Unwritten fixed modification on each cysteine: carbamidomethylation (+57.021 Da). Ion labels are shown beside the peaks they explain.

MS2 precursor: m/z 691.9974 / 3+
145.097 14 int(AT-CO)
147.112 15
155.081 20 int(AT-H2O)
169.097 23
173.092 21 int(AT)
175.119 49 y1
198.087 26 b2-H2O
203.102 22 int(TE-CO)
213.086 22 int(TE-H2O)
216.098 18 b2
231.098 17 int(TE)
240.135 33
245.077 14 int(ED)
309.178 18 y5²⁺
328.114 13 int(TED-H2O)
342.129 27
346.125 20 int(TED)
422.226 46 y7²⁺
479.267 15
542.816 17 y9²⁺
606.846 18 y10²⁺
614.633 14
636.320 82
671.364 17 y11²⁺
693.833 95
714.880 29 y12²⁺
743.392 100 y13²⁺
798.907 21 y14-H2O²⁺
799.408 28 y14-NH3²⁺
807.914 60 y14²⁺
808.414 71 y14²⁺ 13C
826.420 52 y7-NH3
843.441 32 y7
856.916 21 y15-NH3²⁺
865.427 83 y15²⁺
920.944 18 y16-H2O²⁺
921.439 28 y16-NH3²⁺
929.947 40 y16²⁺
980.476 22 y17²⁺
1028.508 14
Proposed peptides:
1. (+43.01)-ATEDEGSEQKIPEATNRR: very high
Chemical formula: C82H136N28O35
Calculated mass: 2072.9723 Da
Precursor error: -0.9 ppm
Matched intensity: 75%
Bonds covered: 12 of 17
Source protein: Antithrombin-III (SERPINC1, P01008)
Location: 62-79
Taxon: Homo sapiens
Measured neutral mass: 2072.970 Da

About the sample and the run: The analysed material came from Homo sapiens. Recorded for this sample: material: lung tissue; clinical group: adjacent non-tumor lung; method: label-free LC-MS/MS, Q Exactive, basic reversed-phase fractionation; fraction: bRPLC fraction 08. Digest: trypsin. Fragmentation by HCD.